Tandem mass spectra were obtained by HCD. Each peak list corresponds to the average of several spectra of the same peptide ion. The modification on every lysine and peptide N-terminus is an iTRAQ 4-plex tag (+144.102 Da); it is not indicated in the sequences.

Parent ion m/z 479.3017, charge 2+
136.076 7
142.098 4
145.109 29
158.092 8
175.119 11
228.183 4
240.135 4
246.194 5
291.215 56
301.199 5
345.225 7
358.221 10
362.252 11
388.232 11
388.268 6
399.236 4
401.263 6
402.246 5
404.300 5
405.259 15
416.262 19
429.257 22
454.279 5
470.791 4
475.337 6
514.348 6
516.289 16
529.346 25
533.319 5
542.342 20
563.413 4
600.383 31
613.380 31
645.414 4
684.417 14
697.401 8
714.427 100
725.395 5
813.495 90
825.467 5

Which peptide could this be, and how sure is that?
1. VNALAAVR - confident

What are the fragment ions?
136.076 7 ?
142.098 4 ?
145.109 29 intact tag
158.092 8 y1-17
175.119 11 y1
228.183 4 ?
240.135 4 ?
246.194 5 ?
291.215 56 ?
301.199 5 ?
345.225 7 y3
358.221 10 b2
362.252 11 ?
388.232 11 ?
388.268 6 ?
399.236 4 y4-17
401.263 6 a3
402.246 5 ?
404.300 5 ?
405.259 15 ?
416.262 19 y4
429.257 22 b3
454.279 5 ?
470.791 4 p-17^2+
475.337 6 ?
514.348 6 a4
516.289 16 ?
529.346 25 y5
533.319 5 ?
542.342 20 b4
563.413 4 ?
600.383 31 y6
613.380 31 b5
645.414 4 ?
684.417 14 b6
697.401 8 y7-17
714.427 100 y7
725.395 5 ?
813.495 90 ?
825.467 5 ?